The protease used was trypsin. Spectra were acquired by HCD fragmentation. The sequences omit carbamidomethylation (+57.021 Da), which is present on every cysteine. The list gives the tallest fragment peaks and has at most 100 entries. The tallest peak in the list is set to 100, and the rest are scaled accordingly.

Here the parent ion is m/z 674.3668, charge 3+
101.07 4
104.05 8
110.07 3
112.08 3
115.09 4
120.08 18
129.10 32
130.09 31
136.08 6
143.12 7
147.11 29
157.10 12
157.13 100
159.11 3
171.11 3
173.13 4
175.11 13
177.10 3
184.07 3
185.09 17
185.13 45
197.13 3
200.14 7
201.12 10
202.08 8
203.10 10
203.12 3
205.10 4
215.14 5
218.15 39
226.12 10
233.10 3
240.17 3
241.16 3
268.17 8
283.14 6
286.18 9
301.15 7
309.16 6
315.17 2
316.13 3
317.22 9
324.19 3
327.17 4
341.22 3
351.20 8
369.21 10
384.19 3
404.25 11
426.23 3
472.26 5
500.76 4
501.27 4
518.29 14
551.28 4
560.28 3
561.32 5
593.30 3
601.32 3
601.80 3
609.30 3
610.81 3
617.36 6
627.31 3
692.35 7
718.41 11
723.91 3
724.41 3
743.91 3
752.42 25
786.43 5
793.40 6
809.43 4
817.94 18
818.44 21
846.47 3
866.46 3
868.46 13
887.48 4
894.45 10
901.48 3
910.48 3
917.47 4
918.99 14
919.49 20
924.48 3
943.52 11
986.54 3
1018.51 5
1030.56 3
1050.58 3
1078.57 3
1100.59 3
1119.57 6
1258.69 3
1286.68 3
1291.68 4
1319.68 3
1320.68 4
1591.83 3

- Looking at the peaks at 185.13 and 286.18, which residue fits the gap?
  Between the peaks lies a gap of 101.05, matching threonine (T), for which the residue mass is 101.05.

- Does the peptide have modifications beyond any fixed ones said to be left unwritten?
  No modification to report.

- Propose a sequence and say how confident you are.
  {"ALTTMGFRLSPQTVNSVAK": "very strong"}

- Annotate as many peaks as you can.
  y1 = 147.11, y2 = 218.15, y3 = 317.22, y3^2 = 159.11, y4 = 404.25, y5 = 518.29, y6 = 617.36, y7 = 718.41, y8 = 846.47, y9 = 943.52, y9^2 = 472.26, y10 = 1030.56, y13^2 = 723.91, y14^2 = 752.42, y15^2 = 817.94, y16^2 = 868.46, y17^2 = 918.99, b2 = 185.13, b3 = 286.18, b10 = 1078.57, b15^2 = 809.43, y1-H2O = 129.10, y1-NH3 = 130.09, y2-H2O = 200.14, y2-NH3 = 201.12, y5-NH3 = 501.27, y14-NH3^2 = 743.91, y17-NH3^2 = 910.48, b3-H2O = 268.17, b4-H2O = 369.21, a2 = 157.13, a10 = 1050.58, internal VA-CO = 143.12, internal SP-CO = 157.10, internal VA = 171.11, internal TT-CO = 175.11, internal NS-H2O = 184.07, internal SP = 185.09, internal LT-H2O = 197.13, internal NS = 202.08, internal TT = 203.10, internal TM-CO = 205.10, internal LT = 215.14, internal PQ = 226.12, internal TM = 233.10, internal VNS-H2O = 283.14, internal VNS = 301.15, internal PQT-H2O = 309.16, internal TVN = 315.17, internal PQT = 327.17, internal LSPQ = 426.23, internal PQTVNS = 627.31, imm Q = 101.07, imm M = 104.05, imm F = 120.08, y13^2 iso1 = 724.41, y15^2 iso1 = 818.44, y17^2 iso1 = 919.49

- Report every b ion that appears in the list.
  b2, b3, b10 and b15.

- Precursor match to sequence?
  The calculated value is m/z 674.3665, and the resulting error is +0.5 ppm.

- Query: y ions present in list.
  y1, y2, y3, y4, y5, y6, y7, y8, y9, y10, y13, y14, y15, y16 and y17.